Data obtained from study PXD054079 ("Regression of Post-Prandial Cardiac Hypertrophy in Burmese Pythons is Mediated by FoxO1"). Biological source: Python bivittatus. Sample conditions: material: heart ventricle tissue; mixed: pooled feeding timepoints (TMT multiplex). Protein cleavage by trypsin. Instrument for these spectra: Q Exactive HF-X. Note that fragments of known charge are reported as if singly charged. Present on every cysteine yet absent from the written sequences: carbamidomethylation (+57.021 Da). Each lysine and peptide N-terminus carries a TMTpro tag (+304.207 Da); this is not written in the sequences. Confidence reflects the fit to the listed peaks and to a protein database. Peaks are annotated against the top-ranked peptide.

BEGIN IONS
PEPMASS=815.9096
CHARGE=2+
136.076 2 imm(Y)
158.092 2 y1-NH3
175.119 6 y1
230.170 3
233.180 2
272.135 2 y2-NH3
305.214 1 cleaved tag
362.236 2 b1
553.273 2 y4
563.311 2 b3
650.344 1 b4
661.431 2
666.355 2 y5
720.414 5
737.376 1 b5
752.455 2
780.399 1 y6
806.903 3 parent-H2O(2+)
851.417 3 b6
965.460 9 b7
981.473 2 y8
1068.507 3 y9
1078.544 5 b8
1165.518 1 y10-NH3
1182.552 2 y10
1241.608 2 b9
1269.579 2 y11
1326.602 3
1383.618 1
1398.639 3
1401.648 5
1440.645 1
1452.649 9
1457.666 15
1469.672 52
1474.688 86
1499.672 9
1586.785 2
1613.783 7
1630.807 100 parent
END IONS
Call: GSNSSNNLYTNR (near certain, 99%)
Mods: only the fixed ones | Elemental formula: C60[13C]7H108N20[15N]2O25 | Calculated mass: 1629.8032 Da | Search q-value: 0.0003 | Observed mass: 1629.805 Da